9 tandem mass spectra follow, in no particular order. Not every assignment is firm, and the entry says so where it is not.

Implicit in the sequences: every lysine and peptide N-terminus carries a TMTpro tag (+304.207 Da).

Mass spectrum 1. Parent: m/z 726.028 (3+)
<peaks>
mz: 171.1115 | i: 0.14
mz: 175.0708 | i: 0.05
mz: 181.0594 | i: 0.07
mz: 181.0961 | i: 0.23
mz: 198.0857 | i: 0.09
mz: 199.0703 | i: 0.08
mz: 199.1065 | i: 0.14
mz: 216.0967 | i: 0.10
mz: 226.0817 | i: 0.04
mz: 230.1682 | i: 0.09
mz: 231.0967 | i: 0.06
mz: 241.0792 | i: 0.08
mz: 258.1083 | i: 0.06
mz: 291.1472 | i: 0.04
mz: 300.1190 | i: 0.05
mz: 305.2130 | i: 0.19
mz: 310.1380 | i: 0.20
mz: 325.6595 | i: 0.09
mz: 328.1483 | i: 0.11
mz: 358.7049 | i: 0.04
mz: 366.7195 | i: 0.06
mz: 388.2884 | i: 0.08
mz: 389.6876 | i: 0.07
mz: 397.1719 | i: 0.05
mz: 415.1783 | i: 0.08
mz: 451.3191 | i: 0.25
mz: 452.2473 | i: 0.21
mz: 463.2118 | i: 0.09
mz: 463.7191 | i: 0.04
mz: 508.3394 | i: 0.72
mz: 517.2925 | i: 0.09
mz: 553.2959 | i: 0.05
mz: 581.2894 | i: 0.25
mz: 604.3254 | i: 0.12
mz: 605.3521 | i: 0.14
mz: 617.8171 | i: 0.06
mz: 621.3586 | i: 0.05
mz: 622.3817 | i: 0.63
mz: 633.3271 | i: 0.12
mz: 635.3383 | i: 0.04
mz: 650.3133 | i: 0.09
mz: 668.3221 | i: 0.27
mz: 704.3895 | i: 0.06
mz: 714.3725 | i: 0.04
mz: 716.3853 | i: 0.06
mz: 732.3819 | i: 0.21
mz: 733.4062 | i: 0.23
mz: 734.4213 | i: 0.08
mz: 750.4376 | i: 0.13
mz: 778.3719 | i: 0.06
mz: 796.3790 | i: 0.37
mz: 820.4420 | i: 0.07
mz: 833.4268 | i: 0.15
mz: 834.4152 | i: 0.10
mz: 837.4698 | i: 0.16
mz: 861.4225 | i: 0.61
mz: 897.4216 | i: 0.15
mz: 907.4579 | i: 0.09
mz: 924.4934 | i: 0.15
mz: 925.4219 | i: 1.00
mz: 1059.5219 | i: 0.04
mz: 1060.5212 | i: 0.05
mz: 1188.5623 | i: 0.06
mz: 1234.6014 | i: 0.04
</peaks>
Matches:
  M(+15.99)ESQEPTESSQNGK: secure, 99%
Bond coverage: 10 of 13
Ion assignments:
ion	m/z
b5	925.4219
y2	508.3394
y3	622.3817
b5-CH4SO	861.4225
b4	796.3790
b3	668.3221
y1	451.3191
b2	581.2894
y4-NH3	733.4062
int(PT-H2O)	181.0961
b4-CH4SO	732.3819
b1	452.2473
int(EPT-H2O)	310.1380
whole tag	305.2130
y5	837.4698
a5	897.4216
int(PT)	199.1065
int(PT-CO)	171.1115
y3-NH3	605.3521
y4	750.4376
b3-CH4SO	604.3254
int(EPT)	328.1483
int(SQ)	216.0967
int(SQ-H2O)	198.0857
b3-H2O	650.3133
b2-CH4SO	517.2925
int(PTES)	415.1783
y5-NH3	820.4420
y9-NH3^2	617.8171
b8-CH4SO	1188.5623
int(TE)	231.0967
int(QE)	258.1083
b4-H2O	778.3719
b7-CH4SO M+1	1060.5212
int(SS)	175.0708
a2	553.2959
b7-CH4SO	1059.5219

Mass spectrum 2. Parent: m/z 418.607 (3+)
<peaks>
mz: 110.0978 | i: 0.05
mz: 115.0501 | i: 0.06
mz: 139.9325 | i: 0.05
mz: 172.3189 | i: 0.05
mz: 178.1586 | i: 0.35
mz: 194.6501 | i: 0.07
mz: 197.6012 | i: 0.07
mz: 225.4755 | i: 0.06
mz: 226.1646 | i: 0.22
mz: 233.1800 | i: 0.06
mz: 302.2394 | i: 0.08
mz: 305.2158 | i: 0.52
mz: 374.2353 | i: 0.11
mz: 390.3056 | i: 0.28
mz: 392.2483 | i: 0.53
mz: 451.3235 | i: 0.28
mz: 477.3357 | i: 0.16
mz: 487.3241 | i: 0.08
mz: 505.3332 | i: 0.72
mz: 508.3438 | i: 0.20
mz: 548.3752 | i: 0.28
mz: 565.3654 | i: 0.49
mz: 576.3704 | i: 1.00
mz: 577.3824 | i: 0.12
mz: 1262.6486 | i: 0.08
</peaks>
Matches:
  SLALGGK: secure, 98%
Bond coverage: 6 of 6
Ion assignments:
ion	m/z
b3	576.3704
b2	505.3332
b1	392.2483
whole tag	305.2158
y3	565.3654
y1	451.3235
a3	548.3752
y1^2	226.1646
y2	508.3438
a2	477.3357
b2-H2O	487.3241
int(GG)	115.0501

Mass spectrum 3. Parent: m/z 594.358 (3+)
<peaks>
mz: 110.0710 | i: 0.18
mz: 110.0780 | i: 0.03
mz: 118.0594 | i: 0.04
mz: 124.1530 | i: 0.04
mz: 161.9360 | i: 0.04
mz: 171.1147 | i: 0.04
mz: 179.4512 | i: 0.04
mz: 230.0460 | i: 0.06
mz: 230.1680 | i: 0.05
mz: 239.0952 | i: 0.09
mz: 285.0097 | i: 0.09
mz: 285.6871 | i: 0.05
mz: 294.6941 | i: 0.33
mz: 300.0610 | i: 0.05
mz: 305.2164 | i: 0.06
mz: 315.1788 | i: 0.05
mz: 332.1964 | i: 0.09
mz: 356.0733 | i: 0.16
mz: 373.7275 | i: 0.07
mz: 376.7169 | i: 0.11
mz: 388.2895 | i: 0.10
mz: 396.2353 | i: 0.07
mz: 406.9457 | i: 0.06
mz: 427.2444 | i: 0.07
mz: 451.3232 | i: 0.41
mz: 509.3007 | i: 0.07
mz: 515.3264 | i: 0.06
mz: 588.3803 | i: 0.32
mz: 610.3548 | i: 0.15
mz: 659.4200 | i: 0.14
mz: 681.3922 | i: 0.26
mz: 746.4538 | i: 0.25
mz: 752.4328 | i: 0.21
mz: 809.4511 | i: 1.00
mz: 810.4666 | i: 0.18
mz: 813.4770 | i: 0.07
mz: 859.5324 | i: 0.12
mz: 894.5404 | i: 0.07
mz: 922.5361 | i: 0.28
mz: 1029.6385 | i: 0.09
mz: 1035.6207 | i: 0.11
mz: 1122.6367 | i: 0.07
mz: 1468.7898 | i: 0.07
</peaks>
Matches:
  GFTAAGILSAHK: secure, 99%
Bond coverage: 10 of 11
Ion assignments:
ion	m/z
b6	809.4511
y1	451.3232
y2^2	294.6941
y2	588.3803
b7	922.5361
b4	681.3922
y4	746.4538
b5	752.4328
imm H	110.0710
b3	610.3548
y3	659.4200
y5	859.5324
b8	1035.6207
y7	1029.6385
y4^2	373.7275
b2	509.3007
a7	894.5404
b9	1122.6367
whole tag	305.2164
y7^2	515.3264
int(GI)	171.1147

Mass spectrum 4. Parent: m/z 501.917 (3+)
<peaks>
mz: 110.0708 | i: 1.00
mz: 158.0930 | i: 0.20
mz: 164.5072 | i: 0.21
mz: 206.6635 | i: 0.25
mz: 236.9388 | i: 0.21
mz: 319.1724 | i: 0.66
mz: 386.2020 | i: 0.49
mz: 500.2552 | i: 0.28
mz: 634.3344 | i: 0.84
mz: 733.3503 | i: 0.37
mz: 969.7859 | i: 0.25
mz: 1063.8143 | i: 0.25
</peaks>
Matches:
  EAEHVEADSGR: probable, 90%
Bond coverage: 4 of 10
Ion assignments:
ion	m/z
imm H	110.0708
b3	634.3344
y3	319.1724
b4^2	386.2020
y7	733.3503
b6^2	500.2552
y1-NH3	158.0930

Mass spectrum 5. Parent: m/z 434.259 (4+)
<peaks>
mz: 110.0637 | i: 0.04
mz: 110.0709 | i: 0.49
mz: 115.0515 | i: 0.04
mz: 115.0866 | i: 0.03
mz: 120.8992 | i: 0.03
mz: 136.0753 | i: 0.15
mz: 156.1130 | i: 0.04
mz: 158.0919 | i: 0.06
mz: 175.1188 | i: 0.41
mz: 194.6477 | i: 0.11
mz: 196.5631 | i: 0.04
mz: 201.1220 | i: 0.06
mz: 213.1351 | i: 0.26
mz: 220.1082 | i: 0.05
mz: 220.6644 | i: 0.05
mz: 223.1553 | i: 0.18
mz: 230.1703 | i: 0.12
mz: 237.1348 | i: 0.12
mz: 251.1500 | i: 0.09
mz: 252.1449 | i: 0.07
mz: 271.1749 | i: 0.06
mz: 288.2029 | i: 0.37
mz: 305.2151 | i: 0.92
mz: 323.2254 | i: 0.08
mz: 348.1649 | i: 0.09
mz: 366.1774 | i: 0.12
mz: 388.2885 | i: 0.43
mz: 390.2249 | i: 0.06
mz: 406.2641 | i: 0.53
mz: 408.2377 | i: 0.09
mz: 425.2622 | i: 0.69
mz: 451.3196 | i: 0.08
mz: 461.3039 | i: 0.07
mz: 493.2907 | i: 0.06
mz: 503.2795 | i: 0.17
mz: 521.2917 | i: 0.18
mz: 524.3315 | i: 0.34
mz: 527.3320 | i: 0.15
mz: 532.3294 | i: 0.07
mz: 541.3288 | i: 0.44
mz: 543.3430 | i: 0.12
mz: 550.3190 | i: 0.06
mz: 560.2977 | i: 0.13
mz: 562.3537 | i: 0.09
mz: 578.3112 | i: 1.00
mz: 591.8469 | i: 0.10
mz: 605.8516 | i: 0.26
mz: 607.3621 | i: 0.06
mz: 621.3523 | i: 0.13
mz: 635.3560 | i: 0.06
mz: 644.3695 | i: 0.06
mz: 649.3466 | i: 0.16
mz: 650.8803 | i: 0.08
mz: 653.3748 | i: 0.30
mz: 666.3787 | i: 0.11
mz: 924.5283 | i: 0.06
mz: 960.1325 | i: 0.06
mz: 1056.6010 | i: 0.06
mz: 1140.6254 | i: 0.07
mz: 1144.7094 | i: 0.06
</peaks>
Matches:
  ESGAKEVHIR: secure, 99%
Bond coverage: 9 of 9
Ion assignments:
ion	m/z
b3	578.3112
whole tag	305.2151
y3	425.2622
a1	406.2641
imm H	110.0709
b5^2	541.3288
y1	175.1188
y2	288.2029
y4	524.3315
y5	653.3748
b6^2	605.8516
y3^2	213.1351
b2	521.2917
int(HI-CO)	223.1553
b2-H2O	503.2795
b4	649.3466
a4	621.3523
b3-H2O	560.2977
int(EVH)	366.1774
y6^2	543.3430
int(VH)	237.1348
y3-NH3	408.2377
int(EVH-H2O)	348.1649
int(HI)	251.1500
int(KE)	562.3537
y9^2	650.8803
b5-H2O^2	532.3294
y5-H2O	635.3560
y1-NH3	158.0919
a3	550.3190
a2	493.2907
y2-NH3	271.1749

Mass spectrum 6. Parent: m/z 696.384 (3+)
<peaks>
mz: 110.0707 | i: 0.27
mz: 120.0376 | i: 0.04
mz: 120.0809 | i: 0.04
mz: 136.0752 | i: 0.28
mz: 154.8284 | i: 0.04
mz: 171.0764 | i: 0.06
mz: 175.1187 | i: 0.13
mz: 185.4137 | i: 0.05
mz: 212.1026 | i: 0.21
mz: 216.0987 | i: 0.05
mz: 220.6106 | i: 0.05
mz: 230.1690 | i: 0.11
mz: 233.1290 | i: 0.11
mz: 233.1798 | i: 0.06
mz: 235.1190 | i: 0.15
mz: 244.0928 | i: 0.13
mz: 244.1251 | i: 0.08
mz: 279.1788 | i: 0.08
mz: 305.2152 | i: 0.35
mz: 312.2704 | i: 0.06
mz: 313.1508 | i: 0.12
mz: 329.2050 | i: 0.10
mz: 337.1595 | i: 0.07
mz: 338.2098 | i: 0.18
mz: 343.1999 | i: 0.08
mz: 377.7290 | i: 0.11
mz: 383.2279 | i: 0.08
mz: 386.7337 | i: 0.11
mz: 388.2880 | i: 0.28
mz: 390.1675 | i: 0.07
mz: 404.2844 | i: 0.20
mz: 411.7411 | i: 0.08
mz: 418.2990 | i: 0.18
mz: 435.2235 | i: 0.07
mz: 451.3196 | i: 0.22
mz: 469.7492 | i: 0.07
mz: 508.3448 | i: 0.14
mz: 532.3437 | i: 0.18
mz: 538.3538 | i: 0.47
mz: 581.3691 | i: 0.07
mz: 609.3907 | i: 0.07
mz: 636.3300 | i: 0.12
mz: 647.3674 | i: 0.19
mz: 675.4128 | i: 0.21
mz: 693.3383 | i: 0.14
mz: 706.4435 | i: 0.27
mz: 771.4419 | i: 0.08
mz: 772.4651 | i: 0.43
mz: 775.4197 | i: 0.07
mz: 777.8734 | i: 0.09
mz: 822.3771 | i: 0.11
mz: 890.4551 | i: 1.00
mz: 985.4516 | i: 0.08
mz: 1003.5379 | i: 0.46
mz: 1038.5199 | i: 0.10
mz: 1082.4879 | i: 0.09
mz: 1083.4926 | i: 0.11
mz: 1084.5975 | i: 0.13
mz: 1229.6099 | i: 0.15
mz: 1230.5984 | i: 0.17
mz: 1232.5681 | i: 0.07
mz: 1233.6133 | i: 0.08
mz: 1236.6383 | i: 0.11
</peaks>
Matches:
  VQDQDLPNTPHSK: secure, 99%
Bond coverage: 10 of 12
Ion assignments:
ion	m/z
b5	890.4551
y2	538.3538
b6	1003.5379
y4	772.4651
whole tag	305.2152
imm H	110.0707
y1	451.3196
y3	675.4128
int(PN)	212.1026
b1	404.2844
b3	647.3674
b2	532.3437
y3^2	338.2098
int(PH)	235.1190
y7	1084.5975
int(QD)	244.0928
int(PNT)	313.1508
y4^2	386.7337
y4-H2O^2	377.7290
y3-H2O^2	329.2050
b4	775.4197
int(NT)	216.0987

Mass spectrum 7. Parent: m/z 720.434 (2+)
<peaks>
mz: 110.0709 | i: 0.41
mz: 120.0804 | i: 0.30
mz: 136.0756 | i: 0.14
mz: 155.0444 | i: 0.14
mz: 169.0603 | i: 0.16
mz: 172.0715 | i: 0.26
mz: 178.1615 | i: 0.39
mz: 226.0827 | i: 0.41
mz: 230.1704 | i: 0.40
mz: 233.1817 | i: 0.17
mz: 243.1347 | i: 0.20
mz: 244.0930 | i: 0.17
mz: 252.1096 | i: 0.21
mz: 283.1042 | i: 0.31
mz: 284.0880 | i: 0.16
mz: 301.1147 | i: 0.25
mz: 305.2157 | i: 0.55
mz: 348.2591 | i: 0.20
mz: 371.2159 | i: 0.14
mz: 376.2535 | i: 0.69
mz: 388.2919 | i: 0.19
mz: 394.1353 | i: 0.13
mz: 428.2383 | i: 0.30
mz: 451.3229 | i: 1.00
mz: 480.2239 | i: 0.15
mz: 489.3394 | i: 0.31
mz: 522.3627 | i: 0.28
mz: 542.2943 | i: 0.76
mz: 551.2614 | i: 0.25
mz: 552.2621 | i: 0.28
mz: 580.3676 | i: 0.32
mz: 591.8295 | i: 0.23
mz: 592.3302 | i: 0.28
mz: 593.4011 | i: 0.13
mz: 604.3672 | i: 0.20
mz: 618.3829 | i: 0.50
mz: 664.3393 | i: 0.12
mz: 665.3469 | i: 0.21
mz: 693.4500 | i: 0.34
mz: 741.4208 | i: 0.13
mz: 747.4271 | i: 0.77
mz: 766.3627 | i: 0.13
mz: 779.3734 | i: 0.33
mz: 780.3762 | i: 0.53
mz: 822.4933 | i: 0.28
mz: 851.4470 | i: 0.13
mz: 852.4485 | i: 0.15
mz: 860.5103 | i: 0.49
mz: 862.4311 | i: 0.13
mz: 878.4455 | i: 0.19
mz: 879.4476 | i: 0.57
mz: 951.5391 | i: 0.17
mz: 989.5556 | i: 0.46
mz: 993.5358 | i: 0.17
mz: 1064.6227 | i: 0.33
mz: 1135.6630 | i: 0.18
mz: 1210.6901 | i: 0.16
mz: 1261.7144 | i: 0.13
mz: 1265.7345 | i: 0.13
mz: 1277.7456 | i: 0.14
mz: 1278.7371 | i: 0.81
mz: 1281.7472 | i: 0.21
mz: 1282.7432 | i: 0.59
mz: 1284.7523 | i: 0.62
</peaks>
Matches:
  ALEEIEK: uncertain, 55%
  LAEEIEK: outside chance, 20%
  something else: outside chance, 25%
The peaks leave doubt about the order of one residue pair.
Ion assignments, assuming the first:
ion	m/z
y1	451.3229
b4	747.4271
b1	376.2535
whole tag	305.2157
b3	618.3829
b5	860.5103
b6	989.5556
y3	693.4500
y6	1064.6227
y2	580.3676
b2	489.3394
y4	822.4933
a1	348.2591
y5	951.5391

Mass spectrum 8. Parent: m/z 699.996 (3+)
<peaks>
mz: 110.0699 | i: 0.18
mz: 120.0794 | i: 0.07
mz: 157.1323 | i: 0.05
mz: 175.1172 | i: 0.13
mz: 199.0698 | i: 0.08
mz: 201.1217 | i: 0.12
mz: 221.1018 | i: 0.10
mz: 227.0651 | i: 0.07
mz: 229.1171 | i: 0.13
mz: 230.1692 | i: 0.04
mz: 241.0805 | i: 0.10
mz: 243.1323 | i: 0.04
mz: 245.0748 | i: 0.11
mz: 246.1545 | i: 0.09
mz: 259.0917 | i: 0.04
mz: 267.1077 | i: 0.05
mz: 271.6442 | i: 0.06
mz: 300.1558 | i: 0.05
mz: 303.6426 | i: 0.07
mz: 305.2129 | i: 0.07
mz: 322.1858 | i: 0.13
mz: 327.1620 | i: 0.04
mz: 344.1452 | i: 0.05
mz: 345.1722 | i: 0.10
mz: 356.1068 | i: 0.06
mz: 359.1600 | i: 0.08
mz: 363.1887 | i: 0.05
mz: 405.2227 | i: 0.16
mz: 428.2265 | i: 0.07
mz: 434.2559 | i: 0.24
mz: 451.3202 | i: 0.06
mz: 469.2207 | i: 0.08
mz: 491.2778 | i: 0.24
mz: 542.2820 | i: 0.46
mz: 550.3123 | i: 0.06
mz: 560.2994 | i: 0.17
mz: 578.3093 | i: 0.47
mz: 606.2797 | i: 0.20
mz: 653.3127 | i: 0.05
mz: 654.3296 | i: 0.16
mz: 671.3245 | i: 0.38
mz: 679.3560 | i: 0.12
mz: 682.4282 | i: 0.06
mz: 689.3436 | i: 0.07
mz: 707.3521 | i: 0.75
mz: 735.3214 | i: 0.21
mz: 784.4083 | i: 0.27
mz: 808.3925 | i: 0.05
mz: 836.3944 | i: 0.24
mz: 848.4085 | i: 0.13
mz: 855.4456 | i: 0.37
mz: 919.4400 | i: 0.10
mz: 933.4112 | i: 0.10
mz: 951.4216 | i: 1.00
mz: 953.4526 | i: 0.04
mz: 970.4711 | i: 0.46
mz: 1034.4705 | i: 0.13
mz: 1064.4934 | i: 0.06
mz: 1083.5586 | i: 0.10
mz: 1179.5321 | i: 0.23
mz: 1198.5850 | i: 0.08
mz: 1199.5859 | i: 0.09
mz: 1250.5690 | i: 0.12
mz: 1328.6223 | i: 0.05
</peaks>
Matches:
  EGSEEDLDALEHM(+15.99)FR: secure, 99%
Bond coverage: 14 of 14
Ion assignments:
ion	m/z
b6	951.4216
b4	707.3521
b3	578.3093
y4-CH4SO	542.2820
y8-CH4SO	970.4711
y5-CH4SO	671.3245
y7-CH4SO	855.4456
y6-CH4SO	784.4083
b5	836.3944
b1	434.2559
b2	491.2778
b8	1179.5321
y5	735.3214
y4	606.2797
imm H	110.0699
b3-H2O	560.2994
y3-CH4SO	405.2227
y2	322.1858
int(DL)	229.1171
y6	848.4085
y8	1034.4705
y1	175.1172
int(DL-CO)	201.1217
b9	1250.5690
a4	679.3560
int(ED)	245.0748
b6-H2O	933.4112
y7	919.4400
int(EE-H2O)	241.0805
y9-CH4SO	1083.5586
y10-CH4SO M+1	1199.5859
y3	469.2207
y10-CH4SO	1198.5850
y5-H2O^2	359.1600
y4^2	303.6426
whole tag	305.2129
b4-H2O	689.3436
imm F	120.0794
int(ED-H2O)	227.0651
y4-CH4SO^2	271.6442
a3	550.3123
int(DLD)	344.1452
int(LDA)	300.1558
int(EH)	267.1077
int(EE)	259.0917
int(LE)	243.1323

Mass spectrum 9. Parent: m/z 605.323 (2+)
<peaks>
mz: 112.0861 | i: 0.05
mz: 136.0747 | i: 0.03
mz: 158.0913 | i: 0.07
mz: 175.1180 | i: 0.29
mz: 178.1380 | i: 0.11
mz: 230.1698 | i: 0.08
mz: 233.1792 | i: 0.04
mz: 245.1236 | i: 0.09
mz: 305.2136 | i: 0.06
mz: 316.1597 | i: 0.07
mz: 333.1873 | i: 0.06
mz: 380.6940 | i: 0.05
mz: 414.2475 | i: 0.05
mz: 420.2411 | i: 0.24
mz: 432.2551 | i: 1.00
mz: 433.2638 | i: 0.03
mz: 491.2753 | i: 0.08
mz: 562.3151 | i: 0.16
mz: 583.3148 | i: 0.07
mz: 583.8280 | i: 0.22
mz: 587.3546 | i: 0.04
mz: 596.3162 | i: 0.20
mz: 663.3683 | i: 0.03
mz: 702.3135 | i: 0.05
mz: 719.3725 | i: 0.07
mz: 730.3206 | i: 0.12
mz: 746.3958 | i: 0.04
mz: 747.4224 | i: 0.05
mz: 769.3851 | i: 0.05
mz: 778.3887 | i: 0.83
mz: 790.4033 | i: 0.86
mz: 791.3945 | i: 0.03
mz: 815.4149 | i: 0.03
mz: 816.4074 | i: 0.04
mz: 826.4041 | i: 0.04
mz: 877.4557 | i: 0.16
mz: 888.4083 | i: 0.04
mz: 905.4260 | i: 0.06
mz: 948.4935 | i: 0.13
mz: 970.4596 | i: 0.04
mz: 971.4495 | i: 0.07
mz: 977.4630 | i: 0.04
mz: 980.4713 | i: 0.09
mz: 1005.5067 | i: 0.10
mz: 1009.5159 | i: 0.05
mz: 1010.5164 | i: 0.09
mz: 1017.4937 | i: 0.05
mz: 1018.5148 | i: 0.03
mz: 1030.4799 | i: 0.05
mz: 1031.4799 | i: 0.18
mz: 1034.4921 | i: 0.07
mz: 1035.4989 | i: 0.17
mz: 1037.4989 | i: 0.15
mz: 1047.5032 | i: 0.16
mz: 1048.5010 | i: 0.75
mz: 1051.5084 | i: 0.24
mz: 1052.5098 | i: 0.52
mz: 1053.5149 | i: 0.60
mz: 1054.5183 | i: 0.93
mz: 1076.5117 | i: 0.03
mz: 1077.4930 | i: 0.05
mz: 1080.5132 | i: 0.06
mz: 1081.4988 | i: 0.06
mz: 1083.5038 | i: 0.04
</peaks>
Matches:
  DAATDVASR: secure, 99%
Bond coverage: 8 of 8
Ion assignments:
ion	m/z
y4	432.2551
y8	790.4033
b5	778.3887
y1	175.1180
b1	420.2411
precursor-H2O^2	596.3162
b3	562.3151
b6	877.4557
b7	948.4935
y2-NH3	245.1236
b2	491.2753
y1-NH3	158.0913
y3-NH3	316.1597
y7	719.3725
y3	333.1873
whole tag	305.2136
y4-H2O	414.2475
imm R-NH3	112.0861
b4	663.3683

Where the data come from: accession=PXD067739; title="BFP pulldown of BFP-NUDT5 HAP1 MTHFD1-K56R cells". The specimen is from Homo sapiens. The sample: strain: HAP1; material: cells; genotype: MTHFD1 K56R; extract: BFP pulldown. Digest: trypsin. Acquired on Orbitrap Fusion Lumos with HCD.